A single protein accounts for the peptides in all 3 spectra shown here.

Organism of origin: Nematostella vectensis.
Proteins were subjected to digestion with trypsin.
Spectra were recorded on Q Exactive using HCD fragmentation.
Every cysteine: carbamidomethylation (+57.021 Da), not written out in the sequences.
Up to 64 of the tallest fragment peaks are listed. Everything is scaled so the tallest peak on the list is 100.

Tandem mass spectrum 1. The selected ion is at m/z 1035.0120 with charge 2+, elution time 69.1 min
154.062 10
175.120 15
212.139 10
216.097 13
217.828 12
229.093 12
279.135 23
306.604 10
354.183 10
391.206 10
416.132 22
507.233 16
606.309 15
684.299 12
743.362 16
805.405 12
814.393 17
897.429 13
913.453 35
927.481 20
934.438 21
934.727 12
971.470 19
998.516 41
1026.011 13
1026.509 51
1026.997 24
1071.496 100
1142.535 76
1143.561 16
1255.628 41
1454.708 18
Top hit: KDLEEQALAHEQAVNSMR - very high
Fragment annotation:
175.120 → y1
507.233 → y4
606.309 → y5
743.362 → b6
805.405 → y7
814.393 → b7
913.453 → y16++
927.481 → b8
934.438 → y8
998.516 → b9
1026.011 → p-H2O++
1026.509 → p-NH3++
1071.496 → y9
1142.535 → y10
1255.628 → y11
1454.708 → y13

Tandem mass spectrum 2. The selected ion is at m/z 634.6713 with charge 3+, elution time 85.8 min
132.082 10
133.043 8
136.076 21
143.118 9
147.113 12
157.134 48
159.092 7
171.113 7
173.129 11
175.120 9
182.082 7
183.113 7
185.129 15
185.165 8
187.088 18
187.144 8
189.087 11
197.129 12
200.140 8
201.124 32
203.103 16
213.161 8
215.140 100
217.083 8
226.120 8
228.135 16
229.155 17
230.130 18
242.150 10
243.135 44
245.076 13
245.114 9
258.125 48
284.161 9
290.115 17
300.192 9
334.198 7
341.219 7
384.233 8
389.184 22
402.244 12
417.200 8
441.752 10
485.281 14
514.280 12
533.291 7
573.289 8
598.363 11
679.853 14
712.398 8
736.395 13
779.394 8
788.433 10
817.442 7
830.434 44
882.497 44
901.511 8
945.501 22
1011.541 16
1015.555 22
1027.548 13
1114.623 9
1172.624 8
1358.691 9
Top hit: LESTLDEVNLNLEREK - very high
Fragment annotation:
147.113 → y1
215.140 → a2
243.135 → b2
341.219 → int(LNL)
417.200 → int(STLD)
679.853 → y11++
736.395 → y12++
788.433 → y6
830.434 → y14++
901.511 → y7
1015.555 → y8
1114.623 → y9
1358.691 → y11

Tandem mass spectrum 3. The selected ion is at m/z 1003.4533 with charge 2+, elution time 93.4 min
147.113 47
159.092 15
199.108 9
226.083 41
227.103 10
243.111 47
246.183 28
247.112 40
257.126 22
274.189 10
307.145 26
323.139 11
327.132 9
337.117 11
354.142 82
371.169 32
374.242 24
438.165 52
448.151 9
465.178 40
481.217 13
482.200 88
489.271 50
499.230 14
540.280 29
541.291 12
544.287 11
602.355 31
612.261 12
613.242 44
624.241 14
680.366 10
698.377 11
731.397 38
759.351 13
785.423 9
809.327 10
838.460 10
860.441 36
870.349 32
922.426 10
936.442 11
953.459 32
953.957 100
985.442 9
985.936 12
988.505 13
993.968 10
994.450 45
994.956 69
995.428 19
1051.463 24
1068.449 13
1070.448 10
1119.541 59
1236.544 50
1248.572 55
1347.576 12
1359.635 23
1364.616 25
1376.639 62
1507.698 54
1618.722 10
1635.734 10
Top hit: QNQQMQEMQEELDQVK - high
Fragment annotation:
147.113 → y1
226.083 → b2-NH3
243.111 → b2
246.183 → y2
257.126 → int(QQ)
354.142 → b3-NH3
371.169 → b3
374.242 → y3
481.217 → b4-H2O
482.200 → b4-NH3
489.271 → y4
499.230 → b4
602.355 → y5
612.261 → b5-H2O
613.242 → b5-NH3
731.397 → y6
860.441 → y7
870.349 → b7-NH3
988.505 → y8
994.450 → p-H2O++
994.956 → p-NH3++
1119.541 → y9
1248.572 → y10
1359.635 → y11-NH3
1376.639 → y11
1507.698 → y12
1618.722 → y13-NH3
1635.734 → y13

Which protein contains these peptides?
Myosin motor domain-containing protein (NEMVEDRAFT_v1g60683, A7RUF8).

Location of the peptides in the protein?
LESTLDEVNLNLEREK (309-324), KDLEEQALAHEQAVNSMR (458-475), QNQQMQEMQEELDQVK (478-493).

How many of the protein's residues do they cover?
Coverage = 50/513 residues = 10%.